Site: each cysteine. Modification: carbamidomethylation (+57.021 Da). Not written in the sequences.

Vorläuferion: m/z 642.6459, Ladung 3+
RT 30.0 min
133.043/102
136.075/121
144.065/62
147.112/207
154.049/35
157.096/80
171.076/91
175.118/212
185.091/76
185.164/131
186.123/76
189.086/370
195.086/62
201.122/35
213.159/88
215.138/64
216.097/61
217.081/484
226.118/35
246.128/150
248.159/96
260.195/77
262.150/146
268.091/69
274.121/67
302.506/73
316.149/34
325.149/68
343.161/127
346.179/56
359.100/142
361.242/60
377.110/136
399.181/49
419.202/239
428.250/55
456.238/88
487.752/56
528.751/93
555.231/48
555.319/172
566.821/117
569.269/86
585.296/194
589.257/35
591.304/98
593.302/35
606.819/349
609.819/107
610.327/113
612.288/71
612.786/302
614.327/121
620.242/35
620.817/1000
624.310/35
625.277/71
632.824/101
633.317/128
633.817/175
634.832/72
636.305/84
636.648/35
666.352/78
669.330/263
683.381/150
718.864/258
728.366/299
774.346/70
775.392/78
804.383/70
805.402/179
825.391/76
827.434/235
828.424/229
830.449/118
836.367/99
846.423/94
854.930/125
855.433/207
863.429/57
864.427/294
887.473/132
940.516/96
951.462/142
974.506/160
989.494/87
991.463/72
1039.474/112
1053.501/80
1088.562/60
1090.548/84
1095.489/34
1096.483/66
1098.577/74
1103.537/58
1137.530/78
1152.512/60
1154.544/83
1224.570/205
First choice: DTCIVISGESGSGKTEASK
Match confidence: good, 90%
Mass error: +5.7 ppm; Protein: Myosin-IA (100122677, A0A7M7QSM4); Position in protein: 93-111; Order taken from the database: D1-T2, G8-E9, G11-S18
Annotation: 133.043 is immonium C(cam) | 147.112 is y1+ | 189.086 is a2+ | 217.081 is b2+ | 359.100 is b3-H2O+ | 377.110 is b3+ | 569.269 is y12++ | 589.257 is b5+ | 612.786 is y13++ | 636.648 is prec-H2O+++ | 669.330 is y14++ | 718.864 is y15++ | 775.392 is y16++ | 846.423 is y9-H2O+ | 855.433 is y17++ | 864.427 is y9+ | 951.462 is y10+ | 1137.530 is y12+ | 1224.570 is y13+
Apparently also in the isolation window: SPSAIVHTVESR, charge 2, m/z 641.84; its peaks: 175.118 is y1+ | 185.091 is b2+ | 262.150 is y2+ | 343.161 is b4+ | 591.304 is y5+ | 728.366 is y6+ | 827.434 is y7+ | 940.516 is y8+

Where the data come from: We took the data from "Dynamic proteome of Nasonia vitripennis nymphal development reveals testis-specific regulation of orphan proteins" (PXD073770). Sample from Nasonia vitripennis. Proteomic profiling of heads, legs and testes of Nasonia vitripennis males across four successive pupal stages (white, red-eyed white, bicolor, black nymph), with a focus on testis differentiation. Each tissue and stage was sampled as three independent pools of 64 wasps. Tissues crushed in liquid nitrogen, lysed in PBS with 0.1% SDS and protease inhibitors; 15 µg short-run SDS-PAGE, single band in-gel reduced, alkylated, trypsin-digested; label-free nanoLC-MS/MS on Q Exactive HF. Digestion: trypsin. Which instrument? Q Exactive HF.